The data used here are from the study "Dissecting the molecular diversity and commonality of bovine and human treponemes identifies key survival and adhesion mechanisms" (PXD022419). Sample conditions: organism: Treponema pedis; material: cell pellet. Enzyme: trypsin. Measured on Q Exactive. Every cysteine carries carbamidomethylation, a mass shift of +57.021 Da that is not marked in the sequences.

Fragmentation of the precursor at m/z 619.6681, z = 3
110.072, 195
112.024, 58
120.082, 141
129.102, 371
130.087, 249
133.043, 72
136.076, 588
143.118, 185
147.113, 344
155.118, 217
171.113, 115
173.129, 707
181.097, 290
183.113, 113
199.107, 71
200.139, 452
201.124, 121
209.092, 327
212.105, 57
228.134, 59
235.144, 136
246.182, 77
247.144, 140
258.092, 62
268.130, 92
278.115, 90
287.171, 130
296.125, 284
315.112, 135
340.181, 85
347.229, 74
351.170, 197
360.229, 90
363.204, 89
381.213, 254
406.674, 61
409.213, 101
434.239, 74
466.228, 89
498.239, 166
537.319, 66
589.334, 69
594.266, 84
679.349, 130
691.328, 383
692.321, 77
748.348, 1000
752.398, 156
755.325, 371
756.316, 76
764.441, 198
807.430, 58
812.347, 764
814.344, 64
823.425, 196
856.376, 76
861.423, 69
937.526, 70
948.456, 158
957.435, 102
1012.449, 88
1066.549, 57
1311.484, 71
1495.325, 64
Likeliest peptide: NLKEHGIELAYNQTVK 0.99
Chemical formula: C82H133N23O26 | Calculated mass: 1855.9792 Da | Precursor mass error: +1.8 ppm | Cleavages seen: 8 of 15 | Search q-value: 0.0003 | Protein: NADH oxidase (TPE_0842, S5ZYX1) | Precursor neutral mass: 1855.982 Da | Order not shown by the fragments: N1-L2, K3-G6, I7-L9, N12-Q13
Identified fragments:
136.076: immonium Y
200.139: a2+
129.102: y1-H2O+
147.113: y1+
130.087: y1-NH3+
823.425: y7+
110.072: immonium H
752.398: y6+
679.349: b6+
340.181: b6++
246.182: y2+
347.229: y3+
589.334: y5+
228.134: b2+